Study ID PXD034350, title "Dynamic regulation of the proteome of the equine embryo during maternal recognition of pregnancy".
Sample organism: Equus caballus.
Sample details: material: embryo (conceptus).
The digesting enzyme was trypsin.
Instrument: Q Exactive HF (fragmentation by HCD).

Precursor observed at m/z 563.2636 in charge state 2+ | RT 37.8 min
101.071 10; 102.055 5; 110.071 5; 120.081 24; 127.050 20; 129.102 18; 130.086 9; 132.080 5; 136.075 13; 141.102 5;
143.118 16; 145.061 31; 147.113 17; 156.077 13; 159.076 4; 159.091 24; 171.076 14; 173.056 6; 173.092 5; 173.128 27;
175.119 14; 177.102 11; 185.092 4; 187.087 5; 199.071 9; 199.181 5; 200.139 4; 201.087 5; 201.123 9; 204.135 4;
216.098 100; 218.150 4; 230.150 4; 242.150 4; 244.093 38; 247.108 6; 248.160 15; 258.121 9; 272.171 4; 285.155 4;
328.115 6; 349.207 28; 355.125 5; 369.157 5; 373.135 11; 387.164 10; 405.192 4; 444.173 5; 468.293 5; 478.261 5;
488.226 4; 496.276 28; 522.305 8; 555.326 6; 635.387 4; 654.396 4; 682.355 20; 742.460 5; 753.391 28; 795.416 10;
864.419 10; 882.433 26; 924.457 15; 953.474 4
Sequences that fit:
- [Carbamidomethyl]-DAEAWFTTK, probability 55%
- D[Carbamidomethyl]AEAWFTTK, probability 30%
These differ only in where the modification sits.
Organism: Equus caballus
Fragment matches under the best match:
101.071 10 <unknown>; 102.055 5 <imm. E>; 110.071 5 <unknown>; 120.081 24 <imm. F>; 127.050 20 <unknown>; 129.102 18 <y1-H2O+>; 130.086 9 <y1-NH3+>; 132.080 5 <unknown>; 136.075 13 <unknown>; 141.102 5 <unknown>;
143.118 16 <unknown>; 145.061 31 <a1+>; 147.113 17 <y1+>; 156.077 13 <unknown>; 159.076 4 <unknown>; 159.091 24 <imm. W>; 171.076 14 <unknown>; 173.056 6 <b1+>; 173.092 5 <int. AE-CO>; 173.128 27 <unknown>;
175.119 14 <unknown>; 177.102 11 <unknown>; 185.092 4 <unknown>; 187.087 5 <unknown>; 199.071 9 <unknown>; 199.181 5 <unknown>; 200.139 4 <unknown>; 201.087 5 <int. AE>; 201.123 9 <unknown>; 204.135 4 <unknown>;
216.098 100 <a2+>; 218.150 4 <unknown>; 230.150 4 <y2-H2O+>; 242.150 4 <unknown>; 244.093 38 <b2+>; 247.108 6 <unknown>; 248.160 15 <y2+>; 258.121 9 <int. AW>; 272.171 4 <unknown>; 285.155 4 <unknown>;
328.115 6 <unknown>; 349.207 28 <y3+>; 355.125 5 <b3-H2O+>; 369.157 5 <int. EAW-H2O>; 373.135 11 <b3+>; 387.164 10 <int. EAW>; 405.192 4 <int. AWF>; 444.173 5 <b4+>; 468.293 5 <unknown>; 478.261 5 <y4-H2O+>;
488.226 4 <unknown>; 496.276 28 <y4+>; 522.305 8 <unknown>; 555.326 6 <unknown>; 635.387 4 <unknown>; 654.396 4 <unknown>; 682.355 20 <y5+>; 742.460 5 <unknown>; 753.391 28 <y6+>; 795.416 10 <unknown>;
864.419 10 <y7-H2O+>; 882.433 26 <y7+>; 924.457 15 <unknown>; 953.474 4 <y8+>